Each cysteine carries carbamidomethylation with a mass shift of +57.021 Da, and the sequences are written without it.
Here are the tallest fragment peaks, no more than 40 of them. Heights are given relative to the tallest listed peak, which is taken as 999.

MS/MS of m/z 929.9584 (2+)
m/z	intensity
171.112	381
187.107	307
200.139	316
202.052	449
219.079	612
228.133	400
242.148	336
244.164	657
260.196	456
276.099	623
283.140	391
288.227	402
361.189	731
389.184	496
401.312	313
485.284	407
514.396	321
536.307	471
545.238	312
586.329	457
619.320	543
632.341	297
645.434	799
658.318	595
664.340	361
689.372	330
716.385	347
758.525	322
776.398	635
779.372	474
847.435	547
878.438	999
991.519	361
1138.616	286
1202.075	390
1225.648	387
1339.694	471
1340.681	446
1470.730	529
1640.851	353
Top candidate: AM[+15.9949]GIMNSFINDIFEKL
Confidence: firm
PTMs: oxidation on M2; Chemical formula: C83H131N19O25S2; Theoretical neutral mass: 1857.9005 Da; Share of listed intensity explained: 30%; Bond coverage: 8 of 15; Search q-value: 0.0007; Precursor neutral mass: 1857.902 Da
Fragment ions: y2 260.196, y4 536.307, y9 1138.616, y10 1225.648, y11 1339.694, y12 1470.730, y14 1640.851, b2 219.079, b3 276.099, b4 389.184, a4 361.189

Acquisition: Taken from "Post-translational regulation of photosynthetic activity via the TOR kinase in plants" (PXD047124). Organism(s): Nicotiana benthamiana. The sample: material: leaf; treatment: AZD-8055 (TOR inhibitor); dose: 10 µM. The peptides result from digestion with trypsin. The mass spectrometer used was Q Exactive, with HCD as the fragmentation method.